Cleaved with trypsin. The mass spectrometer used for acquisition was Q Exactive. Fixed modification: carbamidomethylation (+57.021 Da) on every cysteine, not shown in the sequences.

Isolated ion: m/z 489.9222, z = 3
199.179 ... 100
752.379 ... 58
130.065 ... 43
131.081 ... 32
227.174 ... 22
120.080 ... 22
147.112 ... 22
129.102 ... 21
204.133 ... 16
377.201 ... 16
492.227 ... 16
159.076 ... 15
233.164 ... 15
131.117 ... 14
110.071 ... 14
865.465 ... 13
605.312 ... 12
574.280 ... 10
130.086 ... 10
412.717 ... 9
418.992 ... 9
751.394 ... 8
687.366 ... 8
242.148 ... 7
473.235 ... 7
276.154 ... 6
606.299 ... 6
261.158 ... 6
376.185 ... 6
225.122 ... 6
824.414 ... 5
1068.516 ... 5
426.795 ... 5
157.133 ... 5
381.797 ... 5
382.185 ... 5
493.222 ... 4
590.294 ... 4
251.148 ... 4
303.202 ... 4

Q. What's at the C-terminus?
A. K, lysine.

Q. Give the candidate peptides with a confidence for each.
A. SALQPFHLTGPDGK
ID confidence: 99%

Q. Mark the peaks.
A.
147.112	y1
204.133	y2
473.235	y5
574.280	y6
687.366	y7
824.414	y8
412.717	y8++
159.076	b2
129.102	y1-H2O
130.086	y1-NH3
590.294	y11-NH3++
131.081	a2
382.185	int. PFH
110.071	immonium H
120.080	immonium F

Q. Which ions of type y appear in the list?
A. y1, y2, y5, y6, y7 and y8.

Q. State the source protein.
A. Serine aminopeptidase S33 domain-containing protein (NITMOv2_4849, A0A0K2GKR5), residues 2 to 15.

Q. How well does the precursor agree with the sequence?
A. From the calculated m/z, 489.9245, an error of -4.8 ppm follows.

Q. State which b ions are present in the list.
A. b2.